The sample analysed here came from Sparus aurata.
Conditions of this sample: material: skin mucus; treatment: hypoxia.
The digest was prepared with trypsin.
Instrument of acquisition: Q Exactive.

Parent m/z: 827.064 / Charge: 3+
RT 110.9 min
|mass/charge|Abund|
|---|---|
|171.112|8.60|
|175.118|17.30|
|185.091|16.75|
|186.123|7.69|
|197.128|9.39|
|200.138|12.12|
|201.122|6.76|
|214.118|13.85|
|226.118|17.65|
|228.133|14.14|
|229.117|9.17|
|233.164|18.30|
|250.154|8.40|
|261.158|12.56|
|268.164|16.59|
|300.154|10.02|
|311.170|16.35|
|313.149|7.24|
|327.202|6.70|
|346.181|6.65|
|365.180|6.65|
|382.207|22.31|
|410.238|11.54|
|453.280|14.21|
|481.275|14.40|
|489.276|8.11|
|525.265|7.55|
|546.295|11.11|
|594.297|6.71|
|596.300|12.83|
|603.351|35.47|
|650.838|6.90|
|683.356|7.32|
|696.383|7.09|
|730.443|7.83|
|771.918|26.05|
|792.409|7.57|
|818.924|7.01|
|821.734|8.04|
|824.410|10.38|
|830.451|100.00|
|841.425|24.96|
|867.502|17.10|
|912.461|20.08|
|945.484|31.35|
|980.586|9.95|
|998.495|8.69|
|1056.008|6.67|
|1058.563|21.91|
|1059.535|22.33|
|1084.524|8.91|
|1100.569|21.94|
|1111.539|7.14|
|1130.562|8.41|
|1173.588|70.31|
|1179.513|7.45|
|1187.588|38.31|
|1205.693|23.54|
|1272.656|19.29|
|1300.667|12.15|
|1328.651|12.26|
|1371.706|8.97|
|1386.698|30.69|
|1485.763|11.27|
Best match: SPQSSSEELYALGAFAGTHTVNGR
P(correct): 0.99
Mods: none
Calculated mass: 2478.1775 Da
Share of listed intensity explained: 22%
Bonds covered: 13 of 23
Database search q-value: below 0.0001
Protein's organism: Sparus aurata
Stretches of unproven order: S1-P2, S4-Y10, G17-T18, T20-V21, N22-G23
What each peak is: 175.118 -> y1; 346.181 -> y3; 546.295 -> y5; 683.356 -> y6; 841.425 -> y8; 912.461 -> y9; 1059.535 -> y10; 1130.562 -> y11; 1187.588 -> y12; 594.297 -> y12 2+; 1300.667 -> y13; 650.838 -> y13 2+; 1371.706 -> y14; 185.091 -> b2; 313.149 -> b3; 1179.513 -> b11